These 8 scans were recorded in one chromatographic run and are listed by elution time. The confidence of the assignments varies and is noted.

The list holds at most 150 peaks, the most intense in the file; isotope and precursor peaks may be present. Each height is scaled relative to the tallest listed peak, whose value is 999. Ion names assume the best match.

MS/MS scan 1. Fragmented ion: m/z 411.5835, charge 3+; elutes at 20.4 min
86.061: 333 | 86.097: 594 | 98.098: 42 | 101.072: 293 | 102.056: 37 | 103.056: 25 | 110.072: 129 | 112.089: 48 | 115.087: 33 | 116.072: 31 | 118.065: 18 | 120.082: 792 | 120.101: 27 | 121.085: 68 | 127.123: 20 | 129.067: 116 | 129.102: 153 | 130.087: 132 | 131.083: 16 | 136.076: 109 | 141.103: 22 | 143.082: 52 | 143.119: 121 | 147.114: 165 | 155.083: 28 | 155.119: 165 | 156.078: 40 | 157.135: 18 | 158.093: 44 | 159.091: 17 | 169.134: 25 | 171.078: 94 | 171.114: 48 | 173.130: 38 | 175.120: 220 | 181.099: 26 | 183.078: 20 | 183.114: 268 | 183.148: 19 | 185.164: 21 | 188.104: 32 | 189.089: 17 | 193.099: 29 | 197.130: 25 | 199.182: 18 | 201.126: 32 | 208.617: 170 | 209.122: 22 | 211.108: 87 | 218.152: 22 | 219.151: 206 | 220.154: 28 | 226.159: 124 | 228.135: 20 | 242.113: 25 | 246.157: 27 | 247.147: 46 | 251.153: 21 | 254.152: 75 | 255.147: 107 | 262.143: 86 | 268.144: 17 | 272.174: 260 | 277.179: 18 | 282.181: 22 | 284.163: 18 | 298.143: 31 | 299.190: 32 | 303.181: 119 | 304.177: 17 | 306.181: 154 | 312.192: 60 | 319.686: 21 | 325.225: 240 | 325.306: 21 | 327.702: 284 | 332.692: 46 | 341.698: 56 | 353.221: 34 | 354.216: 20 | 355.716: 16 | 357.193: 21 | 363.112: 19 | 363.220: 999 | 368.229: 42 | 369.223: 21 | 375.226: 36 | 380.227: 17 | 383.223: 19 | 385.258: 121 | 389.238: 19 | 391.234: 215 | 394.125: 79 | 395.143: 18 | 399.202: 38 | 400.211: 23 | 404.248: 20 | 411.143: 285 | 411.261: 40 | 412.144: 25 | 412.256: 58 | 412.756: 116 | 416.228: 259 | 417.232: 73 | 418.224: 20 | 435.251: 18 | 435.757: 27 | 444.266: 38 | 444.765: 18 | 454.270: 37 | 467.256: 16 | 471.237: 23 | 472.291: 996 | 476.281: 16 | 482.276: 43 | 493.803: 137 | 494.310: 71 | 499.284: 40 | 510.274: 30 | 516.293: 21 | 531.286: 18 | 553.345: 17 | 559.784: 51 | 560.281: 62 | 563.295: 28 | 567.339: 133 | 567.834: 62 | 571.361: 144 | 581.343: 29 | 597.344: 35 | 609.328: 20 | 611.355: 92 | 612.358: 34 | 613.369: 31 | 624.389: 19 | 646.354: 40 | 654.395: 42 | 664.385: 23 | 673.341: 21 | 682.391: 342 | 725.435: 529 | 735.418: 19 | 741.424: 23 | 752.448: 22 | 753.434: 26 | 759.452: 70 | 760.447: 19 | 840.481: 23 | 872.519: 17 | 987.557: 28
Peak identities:
  147.114 y1
  262.143 y2
  375.226 y3
  759.452 y6
  444.266 y7^2
  493.803 y8^2
  567.339 y9^2
  247.147 b2
  129.102 y1-H2O
  130.087 y1-NH3
  435.757 y7-NH3^2
  219.151 a2
  86.097 immonium L/I
  101.072 immonium Q
  102.056 immonium E
  120.082 immonium F
  121.085 immonium F isotope
  220.154 a2 isotope
  444.765 y7^2 isotope
Best match: VFVQK(me)EILDK (55%); alternatively VFVQKE(me)ILDK (20%)
These differ only in where the modification sits.

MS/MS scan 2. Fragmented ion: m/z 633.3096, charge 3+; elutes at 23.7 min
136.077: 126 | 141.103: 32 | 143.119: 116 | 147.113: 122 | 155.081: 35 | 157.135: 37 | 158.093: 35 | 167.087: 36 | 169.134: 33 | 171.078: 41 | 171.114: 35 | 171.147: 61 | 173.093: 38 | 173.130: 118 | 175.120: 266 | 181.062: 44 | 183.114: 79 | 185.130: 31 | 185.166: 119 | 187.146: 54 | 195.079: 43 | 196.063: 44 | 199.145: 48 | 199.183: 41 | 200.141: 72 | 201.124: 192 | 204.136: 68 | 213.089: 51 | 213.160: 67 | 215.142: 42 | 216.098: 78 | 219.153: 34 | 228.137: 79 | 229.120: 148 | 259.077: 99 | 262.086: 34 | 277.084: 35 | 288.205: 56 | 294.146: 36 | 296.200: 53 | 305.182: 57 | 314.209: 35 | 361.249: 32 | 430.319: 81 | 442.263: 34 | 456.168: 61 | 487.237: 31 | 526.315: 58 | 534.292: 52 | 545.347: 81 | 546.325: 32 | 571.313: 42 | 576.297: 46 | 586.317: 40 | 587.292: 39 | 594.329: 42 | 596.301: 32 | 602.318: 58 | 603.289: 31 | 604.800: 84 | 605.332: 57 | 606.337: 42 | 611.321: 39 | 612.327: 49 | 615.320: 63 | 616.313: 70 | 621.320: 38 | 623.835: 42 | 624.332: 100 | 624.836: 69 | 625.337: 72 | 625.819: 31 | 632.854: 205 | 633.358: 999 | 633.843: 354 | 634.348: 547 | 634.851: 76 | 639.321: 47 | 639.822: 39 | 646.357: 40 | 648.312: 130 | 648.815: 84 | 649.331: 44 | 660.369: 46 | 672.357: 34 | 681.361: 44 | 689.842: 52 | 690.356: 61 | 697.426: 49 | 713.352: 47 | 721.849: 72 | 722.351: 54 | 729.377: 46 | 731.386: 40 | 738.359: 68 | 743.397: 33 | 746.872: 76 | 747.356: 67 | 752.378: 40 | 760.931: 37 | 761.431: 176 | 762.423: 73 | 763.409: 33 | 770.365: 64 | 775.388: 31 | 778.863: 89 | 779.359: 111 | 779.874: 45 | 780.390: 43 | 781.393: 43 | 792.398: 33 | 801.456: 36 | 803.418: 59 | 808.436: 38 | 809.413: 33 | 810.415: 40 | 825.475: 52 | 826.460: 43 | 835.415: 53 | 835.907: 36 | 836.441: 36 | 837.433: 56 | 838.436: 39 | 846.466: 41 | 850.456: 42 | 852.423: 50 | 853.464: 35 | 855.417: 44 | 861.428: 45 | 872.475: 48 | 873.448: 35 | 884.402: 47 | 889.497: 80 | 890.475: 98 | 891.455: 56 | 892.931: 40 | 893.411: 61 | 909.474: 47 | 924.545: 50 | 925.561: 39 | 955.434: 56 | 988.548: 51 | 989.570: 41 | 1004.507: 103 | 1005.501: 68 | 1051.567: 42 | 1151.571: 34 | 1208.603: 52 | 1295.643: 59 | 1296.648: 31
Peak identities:
  175.120 y1
  430.319 y3
  545.347 y4
  660.369 y5
  761.431 y6
  890.475 y7
  1004.507 y8
  1151.571 y9
  576.297 y9^2
  1208.603 y10
  604.800 y10^2
  1295.643 y11
  648.312 y11^2
  721.849 y12^2
  778.863 y13^2
  835.415 y14^2
  892.931 y15^2
  229.120 b2
  603.289 b5
  747.356 b7
  158.093 y1-NH3
  873.448 y7-NH3
  596.301 y10-NH3^2
  639.321 y11-H2O^2
  689.842 y12-CH4SO^2
  884.402 y15-NH3^2
  201.124 a2
  314.209 a3
  639.822 y11-H2O^2 isotope
  648.815 y11^2 isotope
  722.351 y12^2 isotope
  779.359 y13^2 isotope
  1296.648 y11 isotope
Best match: IDINM(ox)SGFNETDDLK(me)R (85%)
Modified residues: oxidation on M5 and methylation on K15 | Mass error: +9.6 ppm | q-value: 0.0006 | Protein's organism: Homo sapiens

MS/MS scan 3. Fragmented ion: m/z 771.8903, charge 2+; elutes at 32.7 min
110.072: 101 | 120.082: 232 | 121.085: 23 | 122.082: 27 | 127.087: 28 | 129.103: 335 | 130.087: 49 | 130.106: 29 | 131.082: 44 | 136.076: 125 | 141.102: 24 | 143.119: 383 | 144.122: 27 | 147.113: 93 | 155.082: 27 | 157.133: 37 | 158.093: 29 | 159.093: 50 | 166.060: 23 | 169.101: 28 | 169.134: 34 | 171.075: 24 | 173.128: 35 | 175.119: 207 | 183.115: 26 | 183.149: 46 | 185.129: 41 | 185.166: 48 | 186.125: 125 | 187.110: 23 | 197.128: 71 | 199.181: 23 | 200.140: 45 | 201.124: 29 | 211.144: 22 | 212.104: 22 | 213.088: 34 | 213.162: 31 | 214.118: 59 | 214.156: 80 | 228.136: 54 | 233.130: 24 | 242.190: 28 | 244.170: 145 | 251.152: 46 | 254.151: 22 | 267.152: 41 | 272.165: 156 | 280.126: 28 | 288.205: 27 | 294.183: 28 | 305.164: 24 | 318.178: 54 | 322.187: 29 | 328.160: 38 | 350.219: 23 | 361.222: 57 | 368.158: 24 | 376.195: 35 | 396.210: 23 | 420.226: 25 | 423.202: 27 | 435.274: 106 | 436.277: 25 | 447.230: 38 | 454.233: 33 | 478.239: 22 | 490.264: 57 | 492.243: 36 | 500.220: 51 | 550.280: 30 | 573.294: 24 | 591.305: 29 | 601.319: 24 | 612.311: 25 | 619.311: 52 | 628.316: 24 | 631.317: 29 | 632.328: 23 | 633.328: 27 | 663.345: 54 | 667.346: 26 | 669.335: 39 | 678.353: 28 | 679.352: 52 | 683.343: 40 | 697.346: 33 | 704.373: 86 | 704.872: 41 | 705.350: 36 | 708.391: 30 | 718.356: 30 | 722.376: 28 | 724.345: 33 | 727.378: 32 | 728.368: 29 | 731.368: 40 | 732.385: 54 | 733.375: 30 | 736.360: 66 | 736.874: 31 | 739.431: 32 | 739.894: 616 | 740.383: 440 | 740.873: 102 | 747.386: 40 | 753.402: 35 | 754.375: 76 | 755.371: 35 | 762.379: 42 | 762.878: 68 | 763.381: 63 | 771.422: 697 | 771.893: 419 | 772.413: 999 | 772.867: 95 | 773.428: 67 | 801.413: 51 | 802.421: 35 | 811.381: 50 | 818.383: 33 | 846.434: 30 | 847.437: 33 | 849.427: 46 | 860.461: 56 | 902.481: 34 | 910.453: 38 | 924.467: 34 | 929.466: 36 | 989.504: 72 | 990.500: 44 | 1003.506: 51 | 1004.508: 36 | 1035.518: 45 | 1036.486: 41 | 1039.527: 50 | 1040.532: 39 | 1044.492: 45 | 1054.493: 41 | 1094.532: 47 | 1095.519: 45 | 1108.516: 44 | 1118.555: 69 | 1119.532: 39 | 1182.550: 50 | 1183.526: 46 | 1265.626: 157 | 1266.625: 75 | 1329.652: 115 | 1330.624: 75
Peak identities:
  175.119 y1
  322.187 y2
  435.274 y3
  697.346 y5
  811.381 y6
  924.467 y7
  1182.550 y9
  736.360 y11^2
  214.156 b2
  361.222 b3
  490.264 b4
  619.311 b5
  732.385 b6
  846.434 b7
  1108.516 b9
  158.093 y1-NH3
  305.164 y2-NH3
  747.386 y6-CH4SO
  860.461 y7-CH4SO
  989.504 y8-CH4SO
  1036.486 y8-NH3
  1118.555 y9-CH4SO
  1265.626 y10-CH4SO
  704.373 y11-CH4SO^2
  197.128 b2-NH3
  762.878 parent-H2O^2
  771.893 parent^2
  120.082 immonium F
  121.085 immonium F isotope
  436.277 y3 isotope
  704.872 y11-CH4SO^2 isotope
  763.381 parent-H2O^2 isotope
  847.437 b7 isotope
  990.500 y8-CH4SO isotope
  1266.625 y10-CH4SO isotope
Best match: AK(me)FEELNM(ox)DLFR (90%)
Modified residues: methylation on K2 and oxidation on M8 | Mass error: +7.3 ppm | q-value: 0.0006 | Protein's organism: Homo sapiens

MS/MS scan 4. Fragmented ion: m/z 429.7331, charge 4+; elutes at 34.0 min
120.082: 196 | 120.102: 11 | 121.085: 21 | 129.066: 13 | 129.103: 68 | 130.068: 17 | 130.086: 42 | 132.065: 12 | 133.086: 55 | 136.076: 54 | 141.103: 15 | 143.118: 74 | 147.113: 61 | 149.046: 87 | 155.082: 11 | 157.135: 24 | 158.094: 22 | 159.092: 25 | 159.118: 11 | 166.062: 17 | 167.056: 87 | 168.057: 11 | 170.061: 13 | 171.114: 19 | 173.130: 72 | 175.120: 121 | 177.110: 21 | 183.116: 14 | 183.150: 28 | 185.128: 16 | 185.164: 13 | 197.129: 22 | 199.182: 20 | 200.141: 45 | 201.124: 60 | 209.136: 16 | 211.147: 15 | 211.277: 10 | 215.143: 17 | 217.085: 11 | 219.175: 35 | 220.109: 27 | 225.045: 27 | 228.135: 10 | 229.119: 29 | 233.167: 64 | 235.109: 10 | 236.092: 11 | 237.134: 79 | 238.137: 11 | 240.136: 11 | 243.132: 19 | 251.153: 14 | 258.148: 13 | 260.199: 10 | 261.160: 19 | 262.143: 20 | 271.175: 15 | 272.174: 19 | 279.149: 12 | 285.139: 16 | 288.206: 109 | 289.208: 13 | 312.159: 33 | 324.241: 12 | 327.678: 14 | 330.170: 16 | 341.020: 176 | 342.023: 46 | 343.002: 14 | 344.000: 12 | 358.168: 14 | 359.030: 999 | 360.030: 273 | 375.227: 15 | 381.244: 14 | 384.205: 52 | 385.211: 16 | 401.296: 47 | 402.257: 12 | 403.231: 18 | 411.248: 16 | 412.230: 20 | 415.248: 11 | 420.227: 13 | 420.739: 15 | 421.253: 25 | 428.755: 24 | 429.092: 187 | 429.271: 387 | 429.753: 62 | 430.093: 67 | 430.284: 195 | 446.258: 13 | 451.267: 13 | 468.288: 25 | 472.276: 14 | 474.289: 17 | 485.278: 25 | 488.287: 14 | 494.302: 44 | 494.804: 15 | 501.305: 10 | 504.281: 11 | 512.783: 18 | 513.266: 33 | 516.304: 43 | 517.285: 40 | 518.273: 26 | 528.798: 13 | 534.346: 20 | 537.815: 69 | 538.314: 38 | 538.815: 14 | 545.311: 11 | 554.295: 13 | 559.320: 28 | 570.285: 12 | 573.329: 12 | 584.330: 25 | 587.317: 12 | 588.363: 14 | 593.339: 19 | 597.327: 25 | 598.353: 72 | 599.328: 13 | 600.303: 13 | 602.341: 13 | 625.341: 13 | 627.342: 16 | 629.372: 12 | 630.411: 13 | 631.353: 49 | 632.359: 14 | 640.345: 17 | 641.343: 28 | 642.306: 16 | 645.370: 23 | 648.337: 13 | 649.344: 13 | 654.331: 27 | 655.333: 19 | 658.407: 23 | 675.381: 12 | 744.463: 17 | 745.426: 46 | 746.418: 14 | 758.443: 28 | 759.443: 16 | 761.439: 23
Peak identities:
  175.120 y1
  288.206 y2
  401.296 y3
  645.370 y5
  758.443 y6
  494.302 y8^2
  537.815 y9^2
  602.341 y10^2
  237.134 b2
  384.205 b3
  158.094 y1-NH3
  271.175 y2-NH3
  627.342 y5-H2O
  593.339 y10-H2O^2
  209.136 a2
  120.082 immonium F
  121.085 immonium F isotope
  238.137 b2 isotope
  289.208 y2 isotope
  385.211 b3 isotope
  494.804 y8^2 isotope
  538.314 y9^2 isotope
  538.815 y9^2 2nd isotope
  759.443 y6 isotope
Best match: VHFEESSK(me)LEDLLR (85%)
Modified residues: methylation on K8 | Mass error: +8.3 ppm | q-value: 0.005 | Protein's organism: Homo sapiens

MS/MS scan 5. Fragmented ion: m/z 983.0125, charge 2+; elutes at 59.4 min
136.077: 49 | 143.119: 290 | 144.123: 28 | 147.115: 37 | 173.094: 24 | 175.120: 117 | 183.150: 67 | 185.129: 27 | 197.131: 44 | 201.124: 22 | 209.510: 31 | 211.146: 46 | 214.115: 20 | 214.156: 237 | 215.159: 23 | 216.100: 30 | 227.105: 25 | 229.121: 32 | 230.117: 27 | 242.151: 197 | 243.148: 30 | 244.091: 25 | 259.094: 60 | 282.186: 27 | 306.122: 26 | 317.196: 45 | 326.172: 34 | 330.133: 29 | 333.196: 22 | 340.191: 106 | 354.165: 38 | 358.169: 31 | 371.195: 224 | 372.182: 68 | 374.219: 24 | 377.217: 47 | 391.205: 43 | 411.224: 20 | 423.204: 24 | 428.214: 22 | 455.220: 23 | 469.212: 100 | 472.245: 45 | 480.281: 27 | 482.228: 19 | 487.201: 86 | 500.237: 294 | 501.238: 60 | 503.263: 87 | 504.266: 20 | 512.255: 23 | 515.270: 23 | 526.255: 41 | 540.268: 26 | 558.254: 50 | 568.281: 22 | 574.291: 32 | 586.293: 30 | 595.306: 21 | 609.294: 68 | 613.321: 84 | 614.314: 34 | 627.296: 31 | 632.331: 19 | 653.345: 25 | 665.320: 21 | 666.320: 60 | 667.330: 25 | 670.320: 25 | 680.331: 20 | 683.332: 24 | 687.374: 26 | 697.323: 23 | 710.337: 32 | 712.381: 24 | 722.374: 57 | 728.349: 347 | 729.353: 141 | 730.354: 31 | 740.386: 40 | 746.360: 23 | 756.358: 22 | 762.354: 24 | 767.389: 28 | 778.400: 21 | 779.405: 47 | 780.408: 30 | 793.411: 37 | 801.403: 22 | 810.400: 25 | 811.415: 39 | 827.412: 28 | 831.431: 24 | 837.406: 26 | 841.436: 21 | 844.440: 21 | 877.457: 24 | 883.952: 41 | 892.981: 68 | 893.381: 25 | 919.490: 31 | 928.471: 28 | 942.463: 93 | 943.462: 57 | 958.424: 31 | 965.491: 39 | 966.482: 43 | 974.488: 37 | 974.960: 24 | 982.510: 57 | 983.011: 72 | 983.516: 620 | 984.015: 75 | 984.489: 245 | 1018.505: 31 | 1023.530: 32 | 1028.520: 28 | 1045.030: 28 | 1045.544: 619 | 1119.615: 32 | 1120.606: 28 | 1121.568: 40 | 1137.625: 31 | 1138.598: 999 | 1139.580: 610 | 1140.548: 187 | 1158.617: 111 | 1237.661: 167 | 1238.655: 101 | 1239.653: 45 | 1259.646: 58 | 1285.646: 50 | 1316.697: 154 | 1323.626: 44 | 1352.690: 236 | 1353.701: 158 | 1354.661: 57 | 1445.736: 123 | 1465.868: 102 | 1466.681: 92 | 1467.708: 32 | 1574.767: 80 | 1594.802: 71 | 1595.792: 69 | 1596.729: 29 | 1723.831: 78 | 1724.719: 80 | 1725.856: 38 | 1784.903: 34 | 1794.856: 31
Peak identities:
  175.120 y1
  317.196 y3
  503.263 y5
  666.320 y6
  779.405 y7
  942.463 y8
  1138.598 y10
  1237.661 y11
  1352.690 y12
  1594.802 y14
  1723.831 y15
  1794.856 y16
  242.151 b2
  371.195 b3
  500.237 b4
  613.321 b5
  728.349 b6
  827.412 b7
  1023.530 b9
  1121.568 y10-NH3
  482.228 b4-H2O
  595.306 b5-H2O
  710.337 b6-H2O
  143.119 a1
  214.156 a2
  472.245 a4
  974.488 parent-NH3^2
  983.011 parent^2
  197.131 int. VP
  201.124 int. LD-CO
  229.121 int. LD
  259.094 int. EE
  330.133 int. AEE
  411.224 int. DVPV
  136.077 immonium Y
  144.123 a1 isotope
  215.159 a2 isotope
  501.238 b4 isotope
  504.266 y5 isotope
  729.353 b6 isotope
  730.354 b6 2nd isotope
  780.408 y7 isotope
  943.462 y8 isotope
  1238.655 y11 isotope
  1239.653 y11 2nd isotope
  1353.701 y12 isotope
  1595.792 y14 isotope
Best match: (cam)-LAEELDVPVYLYGEAAR (85%)
Modified residues: carbamidomethylation on the N-terminus | Mass error: +10.9 ppm | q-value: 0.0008 | Protein's organism: Homo sapiens

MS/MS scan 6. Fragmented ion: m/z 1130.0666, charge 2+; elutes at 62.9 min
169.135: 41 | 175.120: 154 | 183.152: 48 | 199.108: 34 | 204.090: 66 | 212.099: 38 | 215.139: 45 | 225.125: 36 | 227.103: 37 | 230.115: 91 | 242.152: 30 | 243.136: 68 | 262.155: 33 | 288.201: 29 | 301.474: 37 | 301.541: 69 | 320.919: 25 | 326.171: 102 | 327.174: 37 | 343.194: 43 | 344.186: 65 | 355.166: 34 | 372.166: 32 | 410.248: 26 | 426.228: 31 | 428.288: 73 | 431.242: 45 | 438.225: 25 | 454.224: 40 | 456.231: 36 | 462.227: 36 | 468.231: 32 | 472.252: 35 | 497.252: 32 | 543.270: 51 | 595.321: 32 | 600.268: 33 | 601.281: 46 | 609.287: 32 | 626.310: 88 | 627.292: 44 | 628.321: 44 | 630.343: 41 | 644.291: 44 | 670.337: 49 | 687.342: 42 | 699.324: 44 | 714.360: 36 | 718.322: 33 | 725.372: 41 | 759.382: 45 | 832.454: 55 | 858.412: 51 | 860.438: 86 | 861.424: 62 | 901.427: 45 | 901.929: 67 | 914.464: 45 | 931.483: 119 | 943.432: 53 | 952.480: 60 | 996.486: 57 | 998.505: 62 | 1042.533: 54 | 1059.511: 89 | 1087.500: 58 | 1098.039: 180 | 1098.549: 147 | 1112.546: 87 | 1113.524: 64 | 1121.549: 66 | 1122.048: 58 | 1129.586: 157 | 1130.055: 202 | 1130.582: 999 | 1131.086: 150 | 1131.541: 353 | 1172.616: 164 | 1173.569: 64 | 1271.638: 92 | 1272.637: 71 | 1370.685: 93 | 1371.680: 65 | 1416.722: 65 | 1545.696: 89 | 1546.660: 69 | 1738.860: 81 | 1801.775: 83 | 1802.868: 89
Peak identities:
  175.120 y1
  288.201 y2
  630.343 y5
  860.438 y7
  931.483 y8
  1172.616 y10
  1416.722 y12
  230.115 b2
  343.194 b3
  601.281 b5
  714.360 b6
  1087.500 b9
  914.464 y8-NH3
  1042.533 y9-NH3
  212.099 b2-H2O
  326.171 b3-NH3
  454.224 b4-H2O
  1121.549 parent-NH3^2
  1130.055 parent^2
  327.174 b3-NH3 isotope
  1122.048 parent-NH3^2 isotope
Best match: TQLEELEDELQATEDAK(fo)LR (85%)
Modified residues: formylation on K17 | Mass error: +12.1 ppm

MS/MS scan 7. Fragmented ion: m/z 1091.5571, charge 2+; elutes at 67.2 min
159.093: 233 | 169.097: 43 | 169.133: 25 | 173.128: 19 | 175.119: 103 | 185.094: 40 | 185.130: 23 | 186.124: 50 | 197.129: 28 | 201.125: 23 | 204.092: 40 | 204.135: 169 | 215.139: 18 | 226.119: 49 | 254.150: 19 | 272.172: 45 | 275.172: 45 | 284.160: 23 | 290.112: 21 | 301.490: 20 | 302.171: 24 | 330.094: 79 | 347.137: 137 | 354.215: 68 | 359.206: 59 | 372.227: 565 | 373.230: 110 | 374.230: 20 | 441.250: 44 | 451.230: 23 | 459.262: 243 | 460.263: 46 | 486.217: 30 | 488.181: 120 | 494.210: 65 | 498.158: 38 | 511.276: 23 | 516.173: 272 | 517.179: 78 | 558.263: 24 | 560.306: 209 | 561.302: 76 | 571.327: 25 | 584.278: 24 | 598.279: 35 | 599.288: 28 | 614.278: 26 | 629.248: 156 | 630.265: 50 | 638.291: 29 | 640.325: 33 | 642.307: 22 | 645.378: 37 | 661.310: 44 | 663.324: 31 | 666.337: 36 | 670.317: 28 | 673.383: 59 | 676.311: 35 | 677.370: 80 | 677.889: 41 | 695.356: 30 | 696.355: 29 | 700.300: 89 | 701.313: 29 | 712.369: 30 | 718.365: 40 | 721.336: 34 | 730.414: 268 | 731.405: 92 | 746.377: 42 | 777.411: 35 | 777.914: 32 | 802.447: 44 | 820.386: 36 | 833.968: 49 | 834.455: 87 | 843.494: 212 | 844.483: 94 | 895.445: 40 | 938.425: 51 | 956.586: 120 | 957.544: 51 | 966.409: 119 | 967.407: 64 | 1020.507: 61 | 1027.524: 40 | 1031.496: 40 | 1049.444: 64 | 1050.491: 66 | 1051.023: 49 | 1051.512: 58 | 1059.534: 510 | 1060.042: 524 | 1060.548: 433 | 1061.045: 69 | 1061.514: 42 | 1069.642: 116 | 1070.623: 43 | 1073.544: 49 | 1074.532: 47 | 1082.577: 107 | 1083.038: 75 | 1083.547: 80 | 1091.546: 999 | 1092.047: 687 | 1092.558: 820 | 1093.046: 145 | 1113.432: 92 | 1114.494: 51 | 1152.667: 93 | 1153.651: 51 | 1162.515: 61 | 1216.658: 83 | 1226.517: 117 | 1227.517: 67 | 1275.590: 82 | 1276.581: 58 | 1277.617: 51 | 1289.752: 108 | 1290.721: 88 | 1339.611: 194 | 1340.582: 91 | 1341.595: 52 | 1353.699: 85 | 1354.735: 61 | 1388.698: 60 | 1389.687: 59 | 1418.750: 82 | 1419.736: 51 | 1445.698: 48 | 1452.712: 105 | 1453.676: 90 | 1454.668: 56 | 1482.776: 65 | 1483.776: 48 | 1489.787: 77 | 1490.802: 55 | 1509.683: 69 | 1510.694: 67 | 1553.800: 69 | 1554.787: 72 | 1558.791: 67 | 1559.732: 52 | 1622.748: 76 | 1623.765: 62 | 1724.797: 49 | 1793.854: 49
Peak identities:
  204.135 y2
  275.172 y3
  372.227 y4
  459.262 y5
  560.306 y6
  673.383 y7
  730.414 y8
  843.494 y9
  956.586 y10
  1069.642 y11
  677.370 y13^2
  1482.776 y14
  777.411 y15^2
  833.968 y16^2
  330.094 b3
  516.173 b4
  629.248 b5
  700.300 b6
  966.409 b8
  1113.432 b9
  1226.517 b10
  1339.611 b11
  670.317 b11^2
  1452.712 b12
  1509.683 b13
  186.124 y2-H2O
  354.215 y4-H2O
  441.250 y5-H2O
  498.158 b4-H2O
  1162.515 b10-CH4SO
  661.310 b11-H2O^2
  1558.791 b14-CH4SO
  488.181 a4
  1083.038 parent-NH3^2
  1091.546 parent^2
  169.097 int. PA
  185.094 int. SP
  185.130 int. LA
  197.129 int. IT-H2O
  215.139 int. IT
  226.119 int. PAG
  284.160 int. ITS-H2O
  302.171 int. ITS
  451.230 int. LAEH
  159.093 immonium W
  373.230 y4 isotope
  374.230 y4 2nd isotope
  460.263 y5 isotope
  517.179 b4 isotope
  777.914 y15^2 isotope
  967.407 b8 isotope
  1083.547 parent-NH3^2 isotope
  1092.047 parent^2 isotope
  1092.558 parent^2 2nd isotope
  1227.517 b10 isotope
  1483.776 y14 isotope
  1510.694 b13 isotope
Best match: (fo)-DEGWLAEHM(ox)LILGITSPAGK (90%)
Modified residues: formylation on the N-terminus and oxidation on M9 | Mass error: +10.1 ppm | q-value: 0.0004 | Protein's organism: Homo sapiens

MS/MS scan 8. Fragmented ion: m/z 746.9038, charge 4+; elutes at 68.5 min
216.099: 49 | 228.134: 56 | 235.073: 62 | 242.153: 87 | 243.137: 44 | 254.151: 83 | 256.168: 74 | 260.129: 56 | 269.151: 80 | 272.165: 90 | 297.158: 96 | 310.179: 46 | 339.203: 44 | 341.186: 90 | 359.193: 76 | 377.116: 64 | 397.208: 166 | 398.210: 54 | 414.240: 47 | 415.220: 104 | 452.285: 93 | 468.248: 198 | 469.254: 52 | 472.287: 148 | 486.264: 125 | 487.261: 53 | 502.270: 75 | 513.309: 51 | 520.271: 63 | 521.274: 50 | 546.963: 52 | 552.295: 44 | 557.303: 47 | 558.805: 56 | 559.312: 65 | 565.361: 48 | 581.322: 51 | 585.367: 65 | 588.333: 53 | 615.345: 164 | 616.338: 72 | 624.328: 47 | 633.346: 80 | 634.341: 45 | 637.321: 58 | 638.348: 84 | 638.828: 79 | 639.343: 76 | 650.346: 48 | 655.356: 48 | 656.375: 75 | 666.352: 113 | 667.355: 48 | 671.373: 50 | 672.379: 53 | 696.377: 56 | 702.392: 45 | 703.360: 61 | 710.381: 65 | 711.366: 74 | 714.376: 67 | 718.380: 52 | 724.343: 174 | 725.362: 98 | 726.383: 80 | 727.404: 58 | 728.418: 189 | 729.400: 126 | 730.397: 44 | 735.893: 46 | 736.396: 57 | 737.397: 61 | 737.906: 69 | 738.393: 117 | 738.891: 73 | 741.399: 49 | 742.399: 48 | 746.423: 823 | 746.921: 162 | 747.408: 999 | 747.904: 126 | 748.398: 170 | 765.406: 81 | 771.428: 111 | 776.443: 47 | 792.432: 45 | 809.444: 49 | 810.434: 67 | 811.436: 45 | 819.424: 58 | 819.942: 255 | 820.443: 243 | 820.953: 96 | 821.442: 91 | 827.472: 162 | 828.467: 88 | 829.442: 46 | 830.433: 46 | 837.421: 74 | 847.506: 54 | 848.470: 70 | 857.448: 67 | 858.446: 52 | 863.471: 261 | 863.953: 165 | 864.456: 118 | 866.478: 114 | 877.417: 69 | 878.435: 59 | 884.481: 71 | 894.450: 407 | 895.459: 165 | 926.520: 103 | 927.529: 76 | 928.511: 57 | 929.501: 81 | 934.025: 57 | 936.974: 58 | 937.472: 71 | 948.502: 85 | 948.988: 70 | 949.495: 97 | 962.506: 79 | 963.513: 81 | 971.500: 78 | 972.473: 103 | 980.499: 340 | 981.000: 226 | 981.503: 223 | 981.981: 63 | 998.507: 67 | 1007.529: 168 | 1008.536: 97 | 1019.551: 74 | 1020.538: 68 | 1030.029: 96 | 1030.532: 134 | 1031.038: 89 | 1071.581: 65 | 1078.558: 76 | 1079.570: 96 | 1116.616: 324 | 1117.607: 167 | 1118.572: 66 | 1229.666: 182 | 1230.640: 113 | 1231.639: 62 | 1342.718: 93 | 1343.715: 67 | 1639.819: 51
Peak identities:
  857.448 y6
  1071.581 y8
  1229.666 y10
  1342.718 y11
  735.893 y12^2
  771.428 y13^2
  819.942 y14^2
  546.963 y14^3
  863.471 y15^2
  936.974 y16^2
  980.499 y17^2
  1030.029 y18^2
  1079.570 y19^2
  272.165 b3
  513.309 b5
  671.373 b7
  827.472 b9
  926.520 b10
  948.502 y17-CH4SO^2
  971.500 y17-H2O^2
  254.151 b3-H2O
  710.381 b8-H2O
  711.366 b8-NH3
  809.444 b9-H2O
  810.434 b9-NH3
  216.099 int. SAG
  256.168 int. GVV
  297.158 int. PAQ
  736.396 y12^2 isotope
  811.436 b9-NH3 isotope
  820.443 y14^2 isotope
  820.953 y14^2 2nd isotope
  858.446 y6 isotope
  927.529 b10 isotope
  937.472 y16^2 isotope
  981.000 y17^2 isotope
  981.503 y17^2 2nd isotope
  1030.532 y18^2 isotope
  1031.038 y18^2 2nd isotope
  1343.715 y11 isotope
Best match: ISALQSAGVVVSM(ox)SPAQLGTTIYK(me)EFEK (20%); alternatively ISALQSAGVVVSM(ox)SPAQLGTTIYKE(me)FEK (5%); alternatively ISALQSAGVVVSM(ox)SPAQLGTTIYKEFE(me)K (5%)
These differ only in where the modification sits.

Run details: The sample under study is from Homo sapiens. The sample: material: kidney biopsy, formalin-fixed paraffin-embedded; clinical group: focal segmental glomerulosclerosis (children). The proteins had been digested by trypsin. Fragmentation was carried out by HCD, with Q Exactive HF as the instrument.